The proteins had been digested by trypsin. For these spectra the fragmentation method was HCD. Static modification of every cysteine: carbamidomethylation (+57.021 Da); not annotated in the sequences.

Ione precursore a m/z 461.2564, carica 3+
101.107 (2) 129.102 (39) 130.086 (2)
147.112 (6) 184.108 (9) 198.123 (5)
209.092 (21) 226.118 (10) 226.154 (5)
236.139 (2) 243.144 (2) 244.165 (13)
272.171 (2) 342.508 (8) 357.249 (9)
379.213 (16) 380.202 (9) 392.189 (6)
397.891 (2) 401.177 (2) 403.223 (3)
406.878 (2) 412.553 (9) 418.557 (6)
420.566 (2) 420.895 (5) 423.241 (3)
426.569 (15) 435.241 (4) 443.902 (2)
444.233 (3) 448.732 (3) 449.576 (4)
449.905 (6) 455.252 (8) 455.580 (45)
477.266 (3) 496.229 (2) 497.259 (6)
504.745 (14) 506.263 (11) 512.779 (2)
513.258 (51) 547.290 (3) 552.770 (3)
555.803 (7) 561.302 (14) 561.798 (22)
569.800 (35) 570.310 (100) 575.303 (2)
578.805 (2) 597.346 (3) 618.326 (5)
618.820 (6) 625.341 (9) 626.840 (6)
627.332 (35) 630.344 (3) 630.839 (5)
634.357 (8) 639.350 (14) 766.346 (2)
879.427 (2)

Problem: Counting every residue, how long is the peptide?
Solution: The peptide has 11 residues.

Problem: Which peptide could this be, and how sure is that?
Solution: NKPREERDLPK (confidence 99%)

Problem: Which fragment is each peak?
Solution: 147.112 y1, 244.165 y2, 357.249 y3, 379.213 y6²⁺, 570.310 y9²⁺, 634.357 y10²⁺, 423.241 y10³⁺, 243.144 b2, 625.341 b5, 513.258 b8²⁺, 569.800 b9²⁺, 618.326 b10²⁺, 129.102 y1-H2O, 130.086 y1-NH3, 226.154 y2-H2O, 512.779 y8-H2O²⁺, 561.302 y9-H2O²⁺, 561.798 y9-NH3²⁺, 226.118 b2-NH3, 504.745 b8-NH3²⁺, 597.346 a5, 455.252 precursor-H2O³⁺, 455.580 precursor-NH3³⁺, 401.177 int. ERD, 101.107 imm. K